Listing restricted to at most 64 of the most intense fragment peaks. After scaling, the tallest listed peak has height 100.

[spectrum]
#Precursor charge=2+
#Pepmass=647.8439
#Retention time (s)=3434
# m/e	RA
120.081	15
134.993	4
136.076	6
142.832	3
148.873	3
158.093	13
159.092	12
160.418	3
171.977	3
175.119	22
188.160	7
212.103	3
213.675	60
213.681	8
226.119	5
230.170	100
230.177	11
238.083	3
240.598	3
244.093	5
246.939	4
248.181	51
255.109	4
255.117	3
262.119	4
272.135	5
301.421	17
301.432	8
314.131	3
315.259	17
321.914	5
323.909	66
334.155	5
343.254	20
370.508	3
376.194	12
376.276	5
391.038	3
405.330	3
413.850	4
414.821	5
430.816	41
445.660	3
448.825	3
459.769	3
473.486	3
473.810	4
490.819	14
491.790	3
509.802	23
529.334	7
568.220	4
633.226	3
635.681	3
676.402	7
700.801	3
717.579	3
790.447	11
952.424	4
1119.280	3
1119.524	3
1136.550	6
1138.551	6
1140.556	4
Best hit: (tmt)-IWFNESNR
Certainty: 0.98
Modifications: a TMT 6/10/11-plex tag on the N-terminus
Formula: C56[13C]4H88N15[15N]O16
Theoretical neutral mass: 1293.6669 Da
Intensity explained: 35%
Bonds covered: 6 of 7
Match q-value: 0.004
Species: Mus musculus
Neutral mass: 1293.673 Da
Marked peaks: imm(F) = 120.081, y1-NH3 = 158.093, imm(W) = 159.092, y1 = 175.119, tag ion = 230.170, y2-NH3 = 272.135, a1 = 315.259, b1 = 343.254, y3 = 376.194, b2 = 529.334, b3 = 676.402, b4 = 790.447, y7 = 952.424

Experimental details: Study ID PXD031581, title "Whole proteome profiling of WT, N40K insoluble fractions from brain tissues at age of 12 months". The sample material stems from Mus musculus. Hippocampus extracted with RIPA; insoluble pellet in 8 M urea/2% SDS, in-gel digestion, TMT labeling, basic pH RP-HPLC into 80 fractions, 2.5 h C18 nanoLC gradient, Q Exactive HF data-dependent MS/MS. Sample details: run type: fraction series; material: hippocampus; time: 12 months of age; extract: RIPA-insoluble fraction (8 M urea, 2% SDS); tmt mix: wild type and N40K transgenic; fraction: 25. Protein cleavage by trypsin. The spectra come from Q Exactive HF, and fragmentation was by HCD.